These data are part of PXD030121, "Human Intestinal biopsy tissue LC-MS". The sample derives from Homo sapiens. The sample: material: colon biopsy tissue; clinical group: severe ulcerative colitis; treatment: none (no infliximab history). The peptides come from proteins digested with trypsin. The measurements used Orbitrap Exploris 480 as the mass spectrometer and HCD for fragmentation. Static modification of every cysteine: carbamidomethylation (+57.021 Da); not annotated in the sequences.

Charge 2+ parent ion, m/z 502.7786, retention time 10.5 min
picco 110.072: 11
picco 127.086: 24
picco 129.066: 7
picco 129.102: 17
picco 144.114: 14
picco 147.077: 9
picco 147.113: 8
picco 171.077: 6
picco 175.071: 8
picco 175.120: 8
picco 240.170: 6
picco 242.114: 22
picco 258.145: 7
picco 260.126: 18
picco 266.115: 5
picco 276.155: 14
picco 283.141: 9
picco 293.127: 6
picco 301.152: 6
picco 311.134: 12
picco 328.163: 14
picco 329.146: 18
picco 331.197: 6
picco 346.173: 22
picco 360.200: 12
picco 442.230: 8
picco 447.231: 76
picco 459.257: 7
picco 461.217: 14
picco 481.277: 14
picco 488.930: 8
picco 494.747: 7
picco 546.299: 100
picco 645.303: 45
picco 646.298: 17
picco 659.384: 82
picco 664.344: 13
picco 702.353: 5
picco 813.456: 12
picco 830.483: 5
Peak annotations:
y1 +R 175.120
y3 +AN 360.200
y4 +S 447.231
y5 +V 546.299
y6 +L 659.384
y7 +K(+43.01) 830.483
b2 +SS 175.071
b3 +K(+43.01) 346.173
b4 +L 459.257
y7-NH3 813.456
b3-H2O 328.163
b3-NH3 329.146
b4-NH3 442.230
a2 147.077
int(VSA) 258.145
Best hit: SSK(+43.01)LVSANR, good, 90%
Mods: carbamylation on K3
Molecular formula: C40H73N15O15
Theoretical neutral mass: 1003.5411 Da
Precursor mass error: +1.6 ppm
Intensity explained: 55%
Backbone bonds with an ion: 6 of 8
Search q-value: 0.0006
Protein's organism: Homo sapiens
Order not fixed by the main ion series: A7-N8